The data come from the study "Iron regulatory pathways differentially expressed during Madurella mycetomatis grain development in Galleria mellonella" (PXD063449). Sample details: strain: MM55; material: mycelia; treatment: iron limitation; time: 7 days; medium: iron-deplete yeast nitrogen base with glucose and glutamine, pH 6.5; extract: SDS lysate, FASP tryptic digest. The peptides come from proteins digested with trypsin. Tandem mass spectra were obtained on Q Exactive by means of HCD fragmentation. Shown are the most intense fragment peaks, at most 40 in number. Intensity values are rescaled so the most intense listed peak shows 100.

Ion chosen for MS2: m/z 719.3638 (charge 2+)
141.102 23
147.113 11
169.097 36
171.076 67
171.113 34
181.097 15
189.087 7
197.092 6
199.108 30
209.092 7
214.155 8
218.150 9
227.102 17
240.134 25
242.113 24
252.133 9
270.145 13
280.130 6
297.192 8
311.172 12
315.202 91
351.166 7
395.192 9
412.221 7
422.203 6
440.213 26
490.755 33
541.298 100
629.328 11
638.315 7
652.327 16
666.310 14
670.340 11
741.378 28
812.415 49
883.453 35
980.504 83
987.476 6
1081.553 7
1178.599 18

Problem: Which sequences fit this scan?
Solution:
  STAPTPAAAEPEPAK 0.99

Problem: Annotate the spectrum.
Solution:
141.102  int. AP-28
147.113  y1
169.097  int. AP
171.076  b2-18
171.113  int. PT-28
181.097  int. PT-18
189.087  b2
199.108  int. PT
209.092  int. EP-18
218.150  y2
227.102  int. EP
240.134  int. PAA
242.113  b3-18
252.133  int. TAP-18
270.145  int. TAP
297.192  y3-18
311.172  int. PAAA
315.202  y3
395.192  int. PEPA
440.213  b5-18
490.755  y10^2
541.298  y5
652.327  y6-18
670.340  y6
741.378  y7
812.415  y8
883.453  y9
980.504  y10
1081.553  y11
1178.599  y12